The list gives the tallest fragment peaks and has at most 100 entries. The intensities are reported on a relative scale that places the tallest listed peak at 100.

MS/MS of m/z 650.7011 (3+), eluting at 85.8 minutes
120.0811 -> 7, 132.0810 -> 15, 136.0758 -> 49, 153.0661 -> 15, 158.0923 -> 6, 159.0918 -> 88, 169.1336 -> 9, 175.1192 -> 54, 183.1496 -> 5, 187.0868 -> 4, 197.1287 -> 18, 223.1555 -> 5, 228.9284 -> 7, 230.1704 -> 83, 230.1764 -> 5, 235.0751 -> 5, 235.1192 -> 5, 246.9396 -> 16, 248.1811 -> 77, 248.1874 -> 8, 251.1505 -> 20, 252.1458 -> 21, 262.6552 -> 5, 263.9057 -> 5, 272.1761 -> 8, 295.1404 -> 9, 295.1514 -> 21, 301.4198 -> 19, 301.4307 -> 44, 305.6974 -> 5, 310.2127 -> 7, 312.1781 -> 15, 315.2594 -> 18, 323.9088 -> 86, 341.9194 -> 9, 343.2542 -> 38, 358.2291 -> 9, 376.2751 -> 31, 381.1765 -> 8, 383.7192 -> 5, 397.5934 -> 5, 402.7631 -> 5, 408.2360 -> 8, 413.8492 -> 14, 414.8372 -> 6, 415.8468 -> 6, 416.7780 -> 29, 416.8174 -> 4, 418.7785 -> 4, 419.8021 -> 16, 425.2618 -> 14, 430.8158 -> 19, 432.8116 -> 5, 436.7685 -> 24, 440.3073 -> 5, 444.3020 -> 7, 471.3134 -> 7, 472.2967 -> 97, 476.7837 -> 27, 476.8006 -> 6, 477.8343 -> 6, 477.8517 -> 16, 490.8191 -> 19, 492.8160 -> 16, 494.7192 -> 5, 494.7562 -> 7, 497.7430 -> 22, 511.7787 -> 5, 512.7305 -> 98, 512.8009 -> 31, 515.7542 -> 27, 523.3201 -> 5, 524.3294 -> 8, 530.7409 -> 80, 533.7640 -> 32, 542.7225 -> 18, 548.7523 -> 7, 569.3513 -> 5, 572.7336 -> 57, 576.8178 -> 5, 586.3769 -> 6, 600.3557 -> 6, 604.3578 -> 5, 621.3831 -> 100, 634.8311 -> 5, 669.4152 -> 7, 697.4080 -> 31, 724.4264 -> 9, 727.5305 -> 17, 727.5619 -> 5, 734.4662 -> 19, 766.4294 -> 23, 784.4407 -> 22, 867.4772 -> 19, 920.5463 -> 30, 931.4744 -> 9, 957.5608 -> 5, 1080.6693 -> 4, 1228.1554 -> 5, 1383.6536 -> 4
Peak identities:
- 158.0923: y1-NH3
- 159.0918: immonium W
- 175.1192: y1
- 230.1704: intact tag
- 295.1514: y2-NH3
- 310.2127: int. LPV
- 312.1781: y2
- 315.2594: a1
- 343.2542: b1
- 408.2360: y3-NH3
- 425.2618: y3
- 444.3020: a2
- 472.2967: b2
- 524.3294: y4
- 569.3513: b3
- 604.3578: y5-NH3
- 621.3831: y5
- 669.4152: a4
- 697.4080: b4
- 734.4662: y6
- 766.4294: b5-H2O
- 784.4407: b5
- 867.4772: b6-CH4SO
- 920.5463: y7
- 931.4744: b6
Potential peptides:
#1 [TMT6plex]-LEPQSM[Oxidation]VWLPVLHR	0.99
Modifications: a TMT 6/10/11-plex tag on the N-terminus and oxidation on M6; Molecular formula: C87[13C]4H145N22[15N]O22S; Theoretical neutral mass: 1949.0760 Da; Error: +2.8 ppm; Backbone bonds with an ion: 13 of 13; Order not fixed by the main ion series: none

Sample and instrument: Source organism: Mus musculus. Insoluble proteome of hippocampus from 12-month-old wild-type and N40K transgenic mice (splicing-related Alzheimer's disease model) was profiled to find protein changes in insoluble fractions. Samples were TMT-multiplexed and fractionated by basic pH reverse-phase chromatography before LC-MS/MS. Enzyme: trypsin. Instrument = Q Exactive HF; fragmentation = HCD.